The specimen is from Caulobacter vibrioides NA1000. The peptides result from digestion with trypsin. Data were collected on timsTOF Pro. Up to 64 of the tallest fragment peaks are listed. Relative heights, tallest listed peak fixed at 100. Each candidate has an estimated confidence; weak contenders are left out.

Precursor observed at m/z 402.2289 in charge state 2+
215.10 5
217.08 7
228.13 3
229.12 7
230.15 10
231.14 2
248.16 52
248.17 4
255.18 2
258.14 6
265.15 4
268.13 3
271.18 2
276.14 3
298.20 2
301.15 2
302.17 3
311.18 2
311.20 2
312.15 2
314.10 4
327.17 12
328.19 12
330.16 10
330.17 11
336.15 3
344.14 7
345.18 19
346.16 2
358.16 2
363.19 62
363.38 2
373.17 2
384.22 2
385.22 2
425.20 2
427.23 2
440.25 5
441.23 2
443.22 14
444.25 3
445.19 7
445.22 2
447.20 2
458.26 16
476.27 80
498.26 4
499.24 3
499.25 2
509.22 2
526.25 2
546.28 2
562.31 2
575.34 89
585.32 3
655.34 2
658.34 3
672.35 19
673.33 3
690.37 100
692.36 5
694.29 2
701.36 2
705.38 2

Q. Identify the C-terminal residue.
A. Lysine [K].

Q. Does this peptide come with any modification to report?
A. No.

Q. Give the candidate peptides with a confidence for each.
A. LDVLDTK
Confidence: very high
Close rivals: n/a

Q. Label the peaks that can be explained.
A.
  215.10 internal DV
  229.12 b2
  230.15 y2-H2O
  231.14 y2-NH3
  248.16 y2
  312.15 internal LDT-H2O
  328.19 b3
  330.17 internal LDT
  345.18 y3-H2O
  346.16 y3-NH3
  363.19 y3
  443.22 internal DVLD
  458.26 y4-H2O
  476.27 y4
  575.34 y5
  672.35 y6-H2O
  690.37 y6

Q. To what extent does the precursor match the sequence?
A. -0.5 ppm, based on a calculated m/z of 402.2291.